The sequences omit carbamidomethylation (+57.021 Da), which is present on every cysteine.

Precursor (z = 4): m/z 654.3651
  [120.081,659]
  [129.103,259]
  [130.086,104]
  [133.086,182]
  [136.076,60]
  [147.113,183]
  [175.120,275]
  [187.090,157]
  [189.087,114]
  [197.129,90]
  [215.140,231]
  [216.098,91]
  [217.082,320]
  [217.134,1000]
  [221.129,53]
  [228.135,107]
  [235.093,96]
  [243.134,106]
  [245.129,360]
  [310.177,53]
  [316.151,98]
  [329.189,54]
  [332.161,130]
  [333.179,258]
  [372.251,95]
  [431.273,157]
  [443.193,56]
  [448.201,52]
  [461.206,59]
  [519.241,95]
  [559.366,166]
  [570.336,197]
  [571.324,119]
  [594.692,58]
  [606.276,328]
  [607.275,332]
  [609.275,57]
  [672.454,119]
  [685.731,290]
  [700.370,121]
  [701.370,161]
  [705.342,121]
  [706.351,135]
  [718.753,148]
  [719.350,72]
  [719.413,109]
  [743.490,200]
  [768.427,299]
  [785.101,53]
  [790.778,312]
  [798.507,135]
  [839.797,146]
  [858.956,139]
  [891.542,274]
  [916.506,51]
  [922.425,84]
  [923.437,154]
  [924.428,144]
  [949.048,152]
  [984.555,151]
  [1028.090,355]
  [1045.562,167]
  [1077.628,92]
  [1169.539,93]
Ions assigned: 120.08 -> imm. F, 175.12 -> y1, 189.09 -> int SE-CO, 215.14 -> int LE-CO, 217.08 -> int SE, 217.13 -> a2, 228.14 -> int LN, 243.13 -> int LE, 245.13 -> b2, 316.15 -> int SEV, 332.16 -> b3, 372.25 -> y6²⁺, 431.27 -> y3, 443.19 -> b4-H2O, 461.21 -> b4, 559.37 -> y4, 594.69 -> y15³⁺, 672.45 -> y5, 685.73 -> y18³⁺, 718.75 -> y19³⁺, 743.49 -> y6, 790.78 -> y21³⁺, 798.51 -> y13²⁺, 839.80 -> y22³⁺, 891.54 -> y15²⁺, 949.05 -> y16²⁺, 1028.09 -> y18²⁺, 1077.63 -> y19²⁺
Putative IDs: {"PFSEVSADGEKRVLNLEALKQKR": "99%"}
Modified residues: none; Molecular formula: C114H192N34O36; Neutral mass: 2613.431 Da; Order taken from the database: S6-A7, G9-E10, K11-E17, Q21-K22

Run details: The sample originates from Homo sapiens. Fragmentation was carried out by HCD.